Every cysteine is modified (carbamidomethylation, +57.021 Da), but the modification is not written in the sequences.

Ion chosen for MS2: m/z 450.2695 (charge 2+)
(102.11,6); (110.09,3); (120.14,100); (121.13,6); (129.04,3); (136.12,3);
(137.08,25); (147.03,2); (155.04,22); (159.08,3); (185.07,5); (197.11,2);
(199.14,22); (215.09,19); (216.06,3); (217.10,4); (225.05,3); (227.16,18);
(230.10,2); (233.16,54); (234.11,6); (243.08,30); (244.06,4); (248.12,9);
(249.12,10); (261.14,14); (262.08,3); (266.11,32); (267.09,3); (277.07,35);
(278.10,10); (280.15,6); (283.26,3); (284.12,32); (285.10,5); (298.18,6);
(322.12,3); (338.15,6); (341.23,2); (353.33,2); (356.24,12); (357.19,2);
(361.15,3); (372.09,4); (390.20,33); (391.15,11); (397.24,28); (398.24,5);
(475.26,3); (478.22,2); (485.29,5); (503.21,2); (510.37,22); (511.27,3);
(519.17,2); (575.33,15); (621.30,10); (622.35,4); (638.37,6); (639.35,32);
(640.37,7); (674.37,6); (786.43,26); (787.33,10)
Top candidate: LFELLEK[Label:13C(6)15N(2)] (0.50); alternatively IFEILEK[Label:13C(6)15N(2)] (0.50)
Leucine and isoleucine cannot be told apart here.
Precursor neutral mass: 898.524 Da
Assignments (best match): y1 +K[Label:13C(6)15N(2)] = 155.04, y2 +E = 284.12, y3 +L = 397.24, y4 +L = 510.37, y5 +E = 639.35, y6 +F = 786.43, b2 +LF = 261.14, b3 +E = 390.20, b4 +L = 503.21, y1-18 = 137.08, y2-18 = 266.11, y5-18 = 621.30, b2-18 = 243.08, b3-18 = 372.09, b4-18 = 485.29, a2 = 233.16, a4 = 475.26, immonium F = 120.14, b3 iso1 = 391.15, y3 iso1 = 398.24, y4 iso1 = 511.27, y5 iso1 = 640.37, y6 iso1 = 787.33

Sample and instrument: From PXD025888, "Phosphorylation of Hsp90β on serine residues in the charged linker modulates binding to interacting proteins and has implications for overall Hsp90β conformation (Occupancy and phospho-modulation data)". Sample: Homo sapiens. The spectra were recorded on Orbitrap Fusion. Fragment masses are of low resolution, good to about 0.5 m/z.